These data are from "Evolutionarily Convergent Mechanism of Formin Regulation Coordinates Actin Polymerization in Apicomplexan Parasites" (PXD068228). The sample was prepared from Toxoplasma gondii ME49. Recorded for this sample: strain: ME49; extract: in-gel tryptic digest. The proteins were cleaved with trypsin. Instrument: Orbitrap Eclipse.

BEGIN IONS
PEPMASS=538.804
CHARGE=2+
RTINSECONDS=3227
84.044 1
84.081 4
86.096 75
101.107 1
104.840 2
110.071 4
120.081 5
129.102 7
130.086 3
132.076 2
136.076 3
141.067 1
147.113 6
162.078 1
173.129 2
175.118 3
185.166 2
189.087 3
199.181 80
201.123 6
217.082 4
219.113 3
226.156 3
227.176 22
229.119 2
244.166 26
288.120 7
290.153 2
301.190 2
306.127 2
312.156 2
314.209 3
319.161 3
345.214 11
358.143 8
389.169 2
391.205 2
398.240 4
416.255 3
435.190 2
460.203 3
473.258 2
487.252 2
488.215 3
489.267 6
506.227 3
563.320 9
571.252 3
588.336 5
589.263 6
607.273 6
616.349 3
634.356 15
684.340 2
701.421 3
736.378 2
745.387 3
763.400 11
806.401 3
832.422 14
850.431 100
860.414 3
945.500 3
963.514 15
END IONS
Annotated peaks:
- y1+, 147.11
- y2+, 244.17
- y3+, 345.21
- y4+, 416.26
- y5+, 563.32
- y6+, 634.36
- y7+, 763.40
- y8+, 850.43
- y9+, 963.51
- b2+, 227.18
- b3+, 314.21
- y1-H2O+, 129.10
- y1-NH3+, 130.09
- y2-H2O+, 226.16
- y4-H2O+, 398.24
- y6-H2O+, 616.35
- y7-H2O+, 745.39
- y8-H2O+, 832.42
- y9-H2O+, 945.50
- y9-H2O++, 473.26
- a2+, 199.18
- internal-LS-CO, 173.13
- internal-SE-CO, 189.09
- internal-LS, 201.12
- internal-SE, 217.08
- internal-AF, 219.11
- internal-SEA, 288.12
- internal-AFA, 290.15
- internal-SEAF, 435.19
- immonium E-H2O, 84.04
- immonium K-NH3, 84.08
- immonium L/I, 86.10
- immonium K, 101.11
- immonium F, 120.08
Proposed peptide: LLSEAFATPK (0.99)
Modifications: none
Elemental formula: C50H81N11O15
Theoretical neutral mass: 1075.5914 Da
Bonds covered: 9 of 9
Protein match: Helicase associated domain (Ha2) protein (TGME49_318440, A0A125YMN8)
Species: Toxoplasma gondii
Residues the ladder does not order: none